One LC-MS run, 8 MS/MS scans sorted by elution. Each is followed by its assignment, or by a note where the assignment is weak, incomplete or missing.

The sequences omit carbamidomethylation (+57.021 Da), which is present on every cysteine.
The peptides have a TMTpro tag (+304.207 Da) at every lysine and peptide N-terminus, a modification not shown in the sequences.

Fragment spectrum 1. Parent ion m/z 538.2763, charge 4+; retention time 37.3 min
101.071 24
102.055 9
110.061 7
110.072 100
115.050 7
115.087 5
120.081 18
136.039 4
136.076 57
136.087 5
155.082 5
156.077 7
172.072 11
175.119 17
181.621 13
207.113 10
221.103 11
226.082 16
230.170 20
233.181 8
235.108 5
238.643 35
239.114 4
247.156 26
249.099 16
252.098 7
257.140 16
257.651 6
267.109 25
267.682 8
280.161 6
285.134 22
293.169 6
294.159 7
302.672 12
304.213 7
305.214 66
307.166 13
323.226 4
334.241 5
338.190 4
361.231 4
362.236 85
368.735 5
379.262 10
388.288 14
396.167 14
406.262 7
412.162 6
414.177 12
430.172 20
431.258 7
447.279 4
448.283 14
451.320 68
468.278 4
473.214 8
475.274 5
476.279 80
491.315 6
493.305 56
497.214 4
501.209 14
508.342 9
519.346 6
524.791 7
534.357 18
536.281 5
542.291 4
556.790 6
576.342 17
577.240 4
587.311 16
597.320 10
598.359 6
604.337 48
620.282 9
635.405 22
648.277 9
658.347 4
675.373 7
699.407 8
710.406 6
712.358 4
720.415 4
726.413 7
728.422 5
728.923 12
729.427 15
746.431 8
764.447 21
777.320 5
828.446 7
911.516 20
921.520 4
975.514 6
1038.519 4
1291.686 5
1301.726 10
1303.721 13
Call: GNQAAYEHFETM[+15.9949]K
ID confidence: 0.99
Assignments:
  101.07 imm Q
  102.06 imm E
  110.07 imm H
  120.08 imm F
  136.08 imm Y
  305.21 tag ion
  334.24 a1
  362.24 b1
  396.17 EHF-H2O internal
  412.16 YEH-H2O internal
  414.18 EHF internal
  430.17 YEH internal
  448.28 a2
  451.32 y1
  476.28 b2
  501.21 AYEH internal
  524.79 y6-CH4SO++
  534.36 y2-CH4SO
  556.79 y6++
  576.34 a3
  577.24 YEHF internal
  587.31 b3-NH3
  598.36 y2
  604.34 b3
  635.41 y3-CH4SO
  658.35 b4-NH3
  675.37 b4
  699.41 y3
  764.45 y4-CH4SO
  828.45 y4
  911.52 y5-CH4SO
  975.51 y5
  1038.52 b7

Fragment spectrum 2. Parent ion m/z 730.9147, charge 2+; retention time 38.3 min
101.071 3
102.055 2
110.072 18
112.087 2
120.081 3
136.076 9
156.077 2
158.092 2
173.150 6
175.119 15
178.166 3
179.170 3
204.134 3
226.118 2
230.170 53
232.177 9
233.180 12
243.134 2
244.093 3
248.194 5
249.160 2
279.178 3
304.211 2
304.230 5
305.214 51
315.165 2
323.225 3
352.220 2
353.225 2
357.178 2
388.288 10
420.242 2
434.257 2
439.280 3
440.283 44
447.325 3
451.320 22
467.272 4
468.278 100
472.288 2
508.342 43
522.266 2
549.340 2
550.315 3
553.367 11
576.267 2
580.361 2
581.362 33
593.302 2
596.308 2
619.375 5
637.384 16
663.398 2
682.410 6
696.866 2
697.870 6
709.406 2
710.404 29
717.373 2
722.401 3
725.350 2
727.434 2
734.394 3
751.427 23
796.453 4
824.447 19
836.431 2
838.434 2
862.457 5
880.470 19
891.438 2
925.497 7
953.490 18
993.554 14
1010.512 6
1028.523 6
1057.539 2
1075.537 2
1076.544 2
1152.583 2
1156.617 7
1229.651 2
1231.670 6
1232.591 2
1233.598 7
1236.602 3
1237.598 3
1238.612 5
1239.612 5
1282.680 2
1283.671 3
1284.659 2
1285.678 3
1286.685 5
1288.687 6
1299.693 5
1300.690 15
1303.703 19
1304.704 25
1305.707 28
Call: YIENEGK
ID confidence: 0.98
Assignments:
  102.06 imm E
  136.08 imm Y
  243.13 IE internal
  244.09 EN internal
  305.21 tag ion
  357.18 IEN internal
  440.28 a1
  451.32 y1
  468.28 b1
  508.34 y2
  553.37 a2
  581.36 b2
  619.38 y3-H2O
  637.38 y3
  682.41 a3
  710.40 b3
  722.40 p-NH3++
  734.39 y4-NH3
  751.43 y4
  796.45 a4
  824.45 b4
  862.46 y5-H2O
  880.47 y5
  925.50 a5
  953.49 b5
  993.55 y6
  1010.51 b6

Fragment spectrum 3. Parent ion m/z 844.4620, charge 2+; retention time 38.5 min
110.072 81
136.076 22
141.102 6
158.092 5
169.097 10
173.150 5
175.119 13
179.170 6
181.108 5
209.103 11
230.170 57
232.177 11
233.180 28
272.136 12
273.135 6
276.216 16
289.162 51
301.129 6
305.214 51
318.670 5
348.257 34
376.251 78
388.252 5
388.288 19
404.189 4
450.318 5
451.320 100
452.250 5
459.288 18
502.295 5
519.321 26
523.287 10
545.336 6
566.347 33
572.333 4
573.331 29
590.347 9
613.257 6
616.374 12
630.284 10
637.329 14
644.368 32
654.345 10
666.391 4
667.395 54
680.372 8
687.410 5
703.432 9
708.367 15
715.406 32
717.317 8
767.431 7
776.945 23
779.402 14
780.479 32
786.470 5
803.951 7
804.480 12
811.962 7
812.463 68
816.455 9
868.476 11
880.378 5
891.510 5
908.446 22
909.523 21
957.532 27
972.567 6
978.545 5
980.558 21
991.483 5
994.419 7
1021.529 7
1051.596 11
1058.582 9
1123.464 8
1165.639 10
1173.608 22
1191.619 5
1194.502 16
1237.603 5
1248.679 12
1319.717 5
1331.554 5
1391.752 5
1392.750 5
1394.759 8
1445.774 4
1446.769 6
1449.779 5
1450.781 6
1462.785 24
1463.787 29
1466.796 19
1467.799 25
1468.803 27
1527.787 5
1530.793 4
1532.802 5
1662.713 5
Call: AM[+15.9949]NAAEITDK
ID confidence: 0.99
Assignments:
  305.21 tag ion
  348.26 a1
  376.25 b1
  451.32 y1
  459.29 b2-CH4SO
  523.29 b2
  566.35 y2
  573.33 b3-CH4SO
  637.33 b3
  644.37 b4-CH4SO
  667.40 y3
  680.37 a4
  708.37 b4
  715.41 b5-CH4SO
  779.40 b5
  780.48 y4
  812.46 p-CH4SO++
  891.51 y5-H2O
  908.45 b6
  909.52 y5
  957.53 b7-CH4SO
  980.56 y6
  1021.53 b7
  1051.60 y7
  1058.58 b8-CH4SO
  1165.64 y8
  1173.61 b9-CH4SO
  1237.60 b9
  1248.68 y9-CH4SO

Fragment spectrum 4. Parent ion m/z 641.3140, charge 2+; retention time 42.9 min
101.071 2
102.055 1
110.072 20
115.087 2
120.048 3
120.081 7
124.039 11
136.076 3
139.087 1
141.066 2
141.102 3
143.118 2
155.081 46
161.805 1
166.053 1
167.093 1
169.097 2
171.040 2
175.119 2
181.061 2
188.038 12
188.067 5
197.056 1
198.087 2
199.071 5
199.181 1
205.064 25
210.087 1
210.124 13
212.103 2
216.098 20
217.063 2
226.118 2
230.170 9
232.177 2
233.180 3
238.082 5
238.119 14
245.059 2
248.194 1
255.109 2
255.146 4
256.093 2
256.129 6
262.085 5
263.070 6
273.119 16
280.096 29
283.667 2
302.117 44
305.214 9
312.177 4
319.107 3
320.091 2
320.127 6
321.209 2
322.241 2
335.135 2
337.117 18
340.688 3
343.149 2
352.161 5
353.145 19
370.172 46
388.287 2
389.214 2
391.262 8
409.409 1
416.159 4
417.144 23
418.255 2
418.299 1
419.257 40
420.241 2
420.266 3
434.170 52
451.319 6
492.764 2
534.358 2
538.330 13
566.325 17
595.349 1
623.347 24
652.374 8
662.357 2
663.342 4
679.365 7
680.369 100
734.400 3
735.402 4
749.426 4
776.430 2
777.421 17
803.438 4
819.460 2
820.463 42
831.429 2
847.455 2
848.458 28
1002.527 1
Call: NFGGPAPGM[+15.9949]N
ID confidence: 0.99
Assignments:
  120.08 imm F
  141.10 PA-CO internal
  155.08 GP internal
  169.10 PA internal
  205.06 GM[+15.9949] internal
  212.10 GGP internal
  216.10 y2-CH4SO
  226.12 GPA internal
  262.09 y2-H2O
  263.07 y2-NH3
  273.12 y3-CH4SO
  280.10 y2
  302.12 PGM[+15.9949] internal
  305.21 tag ion
  319.11 y3-H2O
  320.09 y3-NH3
  337.12 y3
  370.17 y4-CH4SO
  391.26 a1
  416.16 y4-H2O
  417.14 y4-NH3
  419.26 b1
  434.17 y4
  538.33 a2
  566.33 b2
  595.35 a3
  623.35 b3
  652.37 a4
  662.36 b4-H2O
  663.34 b4-NH3
  680.37 b4
  749.43 a5
  777.42 b5
  820.46 a6
  831.43 b6-NH3
  848.46 b6
  1002.53 b8

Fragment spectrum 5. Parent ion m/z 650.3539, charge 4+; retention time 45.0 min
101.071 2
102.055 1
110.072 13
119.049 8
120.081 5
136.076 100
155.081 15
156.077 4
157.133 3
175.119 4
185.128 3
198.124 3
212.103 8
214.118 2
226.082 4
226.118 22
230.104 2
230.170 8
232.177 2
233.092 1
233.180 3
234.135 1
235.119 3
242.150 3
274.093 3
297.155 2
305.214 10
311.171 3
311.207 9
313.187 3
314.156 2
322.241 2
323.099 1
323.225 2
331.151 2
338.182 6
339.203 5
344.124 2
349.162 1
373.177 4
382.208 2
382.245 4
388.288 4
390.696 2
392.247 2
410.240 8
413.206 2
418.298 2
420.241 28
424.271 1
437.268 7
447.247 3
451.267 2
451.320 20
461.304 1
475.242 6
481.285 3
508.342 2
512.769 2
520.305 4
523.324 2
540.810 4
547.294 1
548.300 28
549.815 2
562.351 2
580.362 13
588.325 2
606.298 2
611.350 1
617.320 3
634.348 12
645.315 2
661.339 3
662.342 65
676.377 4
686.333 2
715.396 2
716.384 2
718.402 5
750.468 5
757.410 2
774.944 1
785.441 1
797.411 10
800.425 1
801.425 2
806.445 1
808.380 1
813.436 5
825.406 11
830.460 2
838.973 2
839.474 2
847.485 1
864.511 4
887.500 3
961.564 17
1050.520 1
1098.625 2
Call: DQNYPGAIAIH[+15.9949]HPNVAEK
ID confidence: 0.70
Assignments:
  101.07 imm Q
  102.06 imm E
  110.07 imm H
  136.08 imm Y
  155.08 PG internal
  157.13 AI-CO internal
  185.13 AI internal
  212.10 PN internal
  214.12 NV internal
  226.12 PGA internal
  235.12 HP internal
  242.15 GAI internal
  305.21 tag ion
  311.17 PNV internal
  313.19 GAIA internal
  338.18 AIH[+15.9949] internal
  339.20 PGAI internal
  349.16 HPN internal
  382.21 PNVA internal
  392.25 a1
  410.24 PGAIA internal
  420.24 b1
  451.27 IAIH[+15.9949] internal
  451.32 y1
  475.24 AIH[+15.9949]H internal
  481.29 y6++
  520.31 a2
  523.32 PGAIAI internal
  540.81 y7-H2O++
  548.30 b2
  549.82 y7++
  562.35 y2-H2O
  580.36 y2
  634.35 a3
  645.32 b3-NH3
  662.34 b3
  718.40 y10++
  750.47 y4
  774.94 y11++
  797.41 a4
  808.38 b4-NH3
  825.41 b4
  830.46 y13-NH3++
  838.97 y13++
  839.47 y13++ M+1
  847.49 y5-NH3
  864.51 y5
  887.50 y14++
  961.56 y6
  1050.52 b7
  1098.63 y7

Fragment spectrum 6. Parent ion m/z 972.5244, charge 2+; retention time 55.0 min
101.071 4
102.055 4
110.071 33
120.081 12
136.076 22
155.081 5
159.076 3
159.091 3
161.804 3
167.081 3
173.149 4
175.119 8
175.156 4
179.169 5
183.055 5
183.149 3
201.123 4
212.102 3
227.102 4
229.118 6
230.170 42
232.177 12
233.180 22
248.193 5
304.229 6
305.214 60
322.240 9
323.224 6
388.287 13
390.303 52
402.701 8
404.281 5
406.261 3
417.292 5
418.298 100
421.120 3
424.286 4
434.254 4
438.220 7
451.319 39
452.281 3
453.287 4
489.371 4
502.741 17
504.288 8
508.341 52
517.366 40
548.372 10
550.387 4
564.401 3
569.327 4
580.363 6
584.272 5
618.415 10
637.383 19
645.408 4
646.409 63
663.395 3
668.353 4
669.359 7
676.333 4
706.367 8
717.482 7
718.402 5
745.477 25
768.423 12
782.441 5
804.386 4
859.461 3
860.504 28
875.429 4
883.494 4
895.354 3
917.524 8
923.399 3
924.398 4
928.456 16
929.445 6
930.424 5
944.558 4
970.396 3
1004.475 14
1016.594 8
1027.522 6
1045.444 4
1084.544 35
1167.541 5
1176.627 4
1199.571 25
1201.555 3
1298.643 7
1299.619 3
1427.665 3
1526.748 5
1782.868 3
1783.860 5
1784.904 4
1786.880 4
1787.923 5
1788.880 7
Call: IVEVN[+0.9840]GVCMEGK
ID confidence: 0.99
Assignments:
  102.06 imm E
  201.12 VE-CO internal
  229.12 VE internal
  305.21 tag ion
  390.30 a1
  418.30 b1
  421.12 CME internal
  451.32 y1
  489.37 a2
  508.34 y2
  517.37 b2
  618.42 a3
  637.38 y3
  646.41 b3
  717.48 a4
  745.48 b4
  768.42 y4
  860.50 b5
  917.52 b6
  928.46 y5
  1016.59 b7
  1027.52 y6
  1084.54 y7
  1176.63 b8
  1199.57 y8
  1298.64 y9
  1526.75 y11

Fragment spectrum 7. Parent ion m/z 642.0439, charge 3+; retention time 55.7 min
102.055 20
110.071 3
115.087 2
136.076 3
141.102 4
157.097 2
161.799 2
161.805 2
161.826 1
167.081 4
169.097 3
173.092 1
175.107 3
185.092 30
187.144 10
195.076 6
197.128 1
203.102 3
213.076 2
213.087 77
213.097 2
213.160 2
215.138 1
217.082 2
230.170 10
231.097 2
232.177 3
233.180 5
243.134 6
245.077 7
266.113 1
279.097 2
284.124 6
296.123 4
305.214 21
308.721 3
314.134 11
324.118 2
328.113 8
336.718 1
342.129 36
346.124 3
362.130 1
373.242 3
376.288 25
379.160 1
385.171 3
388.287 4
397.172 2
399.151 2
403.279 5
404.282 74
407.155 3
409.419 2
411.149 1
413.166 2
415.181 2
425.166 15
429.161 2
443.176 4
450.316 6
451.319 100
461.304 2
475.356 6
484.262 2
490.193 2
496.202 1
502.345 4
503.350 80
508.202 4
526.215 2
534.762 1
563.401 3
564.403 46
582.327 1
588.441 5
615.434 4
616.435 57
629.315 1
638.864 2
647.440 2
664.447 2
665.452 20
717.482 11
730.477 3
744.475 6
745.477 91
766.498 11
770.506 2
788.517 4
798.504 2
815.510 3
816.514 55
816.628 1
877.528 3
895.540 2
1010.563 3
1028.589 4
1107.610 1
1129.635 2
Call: VVLEAPDETTLK via the M+1 peak
ID confidence: 0.90
Assignments:
  102.06 imm E
  141.10 AP-CO internal
  169.10 AP internal
  175.11 TT-CO internal
  185.09 PD-CO internal
  187.14 TL-CO internal
  197.13 TL-H2O internal
  203.10 TT internal
  213.09 PD internal
  213.16 VL internal
  215.14 TL internal
  217.08 DE-CO internal
  231.10 ET internal
  243.13 LE internal
  245.08 DE internal
  284.12 APD internal
  305.21 tag ion
  324.12 PDE-H2O internal
  328.11 DET-H2O internal
  342.13 PDE internal
  346.12 DET internal
  376.29 a1
  404.28 b1
  413.17 EAPD internal
  443.18 PDET internal
  451.32 y1
  475.36 a2
  503.35 b2
  564.40 y2
  588.44 a3
  616.44 b3
  647.44 y3-H2O
  665.45 y3
  717.48 a4
  745.48 b4
  766.50 y4
  788.52 a5
  798.50 b5-H2O
  816.51 b5
  877.53 y5-H2O
  895.54 y5
  1010.56 y6
  1028.59 b7
  1107.61 y7

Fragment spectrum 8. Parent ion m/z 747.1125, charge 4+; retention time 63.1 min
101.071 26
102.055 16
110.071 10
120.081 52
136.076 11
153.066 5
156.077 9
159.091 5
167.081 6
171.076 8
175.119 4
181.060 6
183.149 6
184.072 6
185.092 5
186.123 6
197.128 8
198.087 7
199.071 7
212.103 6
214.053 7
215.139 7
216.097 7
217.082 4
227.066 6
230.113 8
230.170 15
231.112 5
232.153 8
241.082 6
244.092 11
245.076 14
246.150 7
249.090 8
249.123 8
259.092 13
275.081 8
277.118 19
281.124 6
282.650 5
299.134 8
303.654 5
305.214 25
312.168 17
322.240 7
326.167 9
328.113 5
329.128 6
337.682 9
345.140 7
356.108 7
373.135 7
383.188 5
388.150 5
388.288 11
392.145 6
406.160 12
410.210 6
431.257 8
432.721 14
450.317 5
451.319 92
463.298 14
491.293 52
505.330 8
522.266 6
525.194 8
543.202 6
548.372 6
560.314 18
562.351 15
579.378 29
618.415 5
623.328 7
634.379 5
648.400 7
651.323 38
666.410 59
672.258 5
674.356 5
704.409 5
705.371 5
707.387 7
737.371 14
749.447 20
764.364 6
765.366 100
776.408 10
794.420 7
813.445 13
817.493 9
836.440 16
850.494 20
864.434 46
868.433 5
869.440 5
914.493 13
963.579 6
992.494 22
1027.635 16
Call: WCNVQSTQDEFEELTM[+15.9949]SQK via the M+1 peak
ID confidence: 0.99
Assignments:
  101.07 imm Q
  102.06 imm E
  120.08 imm F
  159.09 imm W
  197.13 LT-H2O internal
  198.09 QS-H2O internal
  212.10 TQ-H2O internal
  215.14 LT internal
  216.10 QS internal
  217.08 DE-CO internal
  227.07 DE-H2O internal
  230.11 TQ internal
  241.08 EE-H2O internal
  244.09 QD internal
  245.08 DE internal
  249.09 TM[+15.9949] internal
  249.12 EF-CO internal
  259.09 EE internal
  275.08 CN internal
  277.12 EF internal
  305.21 tag ion
  345.14 TQD internal
  373.14 QDE internal
  388.15 EFE-H2O internal
  392.15 DEF internal
  406.16 EFE internal
  451.32 y1
  463.30 a1
  491.29 b1
  562.35 y2-NH3
  579.38 y2
  623.33 a2
  648.40 y3-H2O
  651.32 b2
  666.41 y3
  737.37 a3
  749.45 y4-CH4SO
  765.37 b3
  813.45 y4
  836.44 a4
  850.49 y5-CH4SO
  864.43 b4
  914.49 y5
  963.58 y6-CH4SO
  992.49 b5

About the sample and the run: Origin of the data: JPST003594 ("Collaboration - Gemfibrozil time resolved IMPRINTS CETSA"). Material from Homo sapiens was analysed. Experimental condition: strain: PC3; fraction: 8. Digestion: trypsin. Acquired on Q Exactive with HCD.